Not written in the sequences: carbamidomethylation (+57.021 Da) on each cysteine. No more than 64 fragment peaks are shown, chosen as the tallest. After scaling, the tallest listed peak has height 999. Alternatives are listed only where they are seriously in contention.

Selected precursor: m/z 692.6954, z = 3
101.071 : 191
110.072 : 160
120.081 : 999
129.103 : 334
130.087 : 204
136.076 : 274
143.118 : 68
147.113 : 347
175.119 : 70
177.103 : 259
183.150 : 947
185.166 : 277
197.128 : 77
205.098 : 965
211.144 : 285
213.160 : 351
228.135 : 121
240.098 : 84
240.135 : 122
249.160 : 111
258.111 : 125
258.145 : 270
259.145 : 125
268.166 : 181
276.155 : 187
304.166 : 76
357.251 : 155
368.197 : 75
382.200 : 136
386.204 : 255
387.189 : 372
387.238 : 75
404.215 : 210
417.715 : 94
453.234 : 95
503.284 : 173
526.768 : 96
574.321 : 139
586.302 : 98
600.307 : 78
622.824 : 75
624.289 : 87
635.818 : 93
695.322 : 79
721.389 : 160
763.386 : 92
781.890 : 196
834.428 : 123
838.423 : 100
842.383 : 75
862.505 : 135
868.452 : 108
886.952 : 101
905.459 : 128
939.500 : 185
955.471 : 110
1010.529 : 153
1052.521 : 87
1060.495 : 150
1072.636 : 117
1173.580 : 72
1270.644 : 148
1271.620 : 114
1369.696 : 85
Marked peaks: 147.113 [y1+] | 276.155 [y2+] | 404.215 [y3+] | 503.284 [y4+] | 574.321 [y5+] | 721.389 [y6+] | 868.452 [y7+] | 939.500 [y8+] | 1010.529 [y9+] | 622.824 [y11++] | 781.890 [y15++] | 838.423 [y16++] | 886.952 [y17++] | 205.098 [b2+] | 304.166 [b3+] | 129.103 [y1-H2O+] | 130.087 [y1-NH3+] | 258.145 [y2-H2O+] | 386.204 [y3-H2O+] | 387.189 [y3-NH3+] | 177.103 [a2+] | 183.150 [PL-CO internal] | 197.128 [VP internal] | 211.144 [PL internal] | 228.135 [VQ internal] | 240.098 [QE-H2O internal] | 258.111 [QE internal] | 268.166 [PLG internal] | 101.071 [imm(Q)] | 110.072 [imm(H)] | 120.081 [imm(F)]
Interpretation: FGVPLGFGGPHAAFFAVQEK (0.99)
Formula: C101H142N24O24
Error: +0.7 ppm
Matched intensity: 67%
Backbone bonds with an ion: 14 of 19
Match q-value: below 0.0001
Source protein: Glycine cleavage system P protein (NCU02475, Q7SG89)
Location: 371-390
Order not shown by the fragments: F1-G2, G6-G9, P10-H11

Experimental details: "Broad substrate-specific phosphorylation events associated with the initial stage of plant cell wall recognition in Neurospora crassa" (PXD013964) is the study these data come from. Species: Neurospora crassa. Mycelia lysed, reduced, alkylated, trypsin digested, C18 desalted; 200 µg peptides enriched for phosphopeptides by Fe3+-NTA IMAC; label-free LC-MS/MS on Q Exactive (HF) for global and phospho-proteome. Enzyme: trypsin.